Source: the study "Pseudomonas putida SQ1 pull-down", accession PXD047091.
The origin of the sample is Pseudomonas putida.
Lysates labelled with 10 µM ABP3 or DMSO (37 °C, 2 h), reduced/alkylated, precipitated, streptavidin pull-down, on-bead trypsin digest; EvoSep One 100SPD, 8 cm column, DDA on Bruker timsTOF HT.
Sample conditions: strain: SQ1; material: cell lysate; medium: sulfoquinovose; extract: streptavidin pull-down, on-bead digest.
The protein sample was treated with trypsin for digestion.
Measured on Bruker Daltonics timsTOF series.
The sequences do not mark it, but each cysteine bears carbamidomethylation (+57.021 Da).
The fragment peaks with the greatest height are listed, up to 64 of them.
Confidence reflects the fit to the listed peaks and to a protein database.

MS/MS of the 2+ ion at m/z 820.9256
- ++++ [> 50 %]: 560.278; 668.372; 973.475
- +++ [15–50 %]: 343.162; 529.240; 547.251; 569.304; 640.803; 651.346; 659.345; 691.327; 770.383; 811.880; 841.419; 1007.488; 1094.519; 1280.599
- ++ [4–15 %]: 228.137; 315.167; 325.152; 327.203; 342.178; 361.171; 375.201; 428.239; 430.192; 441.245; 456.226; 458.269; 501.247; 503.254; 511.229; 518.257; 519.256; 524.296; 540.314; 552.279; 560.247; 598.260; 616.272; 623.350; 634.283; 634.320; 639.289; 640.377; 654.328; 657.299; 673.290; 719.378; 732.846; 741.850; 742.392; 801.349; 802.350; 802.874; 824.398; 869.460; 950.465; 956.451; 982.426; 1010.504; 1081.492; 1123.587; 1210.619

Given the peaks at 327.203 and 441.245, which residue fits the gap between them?
With a residue mass of 114.043, asparagine (N) matches the gap of 114.042.

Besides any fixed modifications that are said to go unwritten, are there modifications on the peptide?
No, there is none to report.

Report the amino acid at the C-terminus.
Asparagine (N)

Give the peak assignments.
b2 (228.137), internal-ISN (315.167), b3 (327.203), internal-QVN (342.178), b4 (441.245), internal-PGGMI (456.226), y5 (518.257), b5-17 (552.279), b5 (569.304), a6 (640.377), b6-17 (651.346), b6 (668.372), y10-17 (956.451), y10 (973.475), b10 (1010.504), b11 (1123.587), b12 (1210.619)

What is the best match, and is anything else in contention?
VQVNQVPGGMISNLAN
Probability: 99%

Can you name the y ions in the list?
y5 and y10.

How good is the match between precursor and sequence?
The theoretical m/z is 820.9249, which gives an error of +0.9 ppm.

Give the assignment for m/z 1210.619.
The signal at m/z 1210.619 is annotated b12: the first 12 residues (VQVNQVPGGMIS), charge 1+.